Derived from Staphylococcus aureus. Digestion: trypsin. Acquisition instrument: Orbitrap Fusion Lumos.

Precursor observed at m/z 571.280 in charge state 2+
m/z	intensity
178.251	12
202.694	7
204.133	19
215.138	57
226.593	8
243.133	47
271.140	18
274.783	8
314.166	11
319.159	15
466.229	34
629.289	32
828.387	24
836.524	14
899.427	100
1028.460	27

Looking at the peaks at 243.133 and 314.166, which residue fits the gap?
The two peaks differ by 71.033; this matches alanine (A), residue mass 71.037.

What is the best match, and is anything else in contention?
IEAAQYFDGK (99%)

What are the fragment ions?
m/z 204.133: y(2)
m/z 319.159: y(3)
m/z 466.229: y(4)
m/z 629.289: y(5)
m/z 828.387: y(7)
m/z 899.427: y(8)
m/z 1028.460: y(9)
m/z 243.133: b(2)
m/z 314.166: b(3)
m/z 215.138: a(2)
m/z 271.140: int. AAQ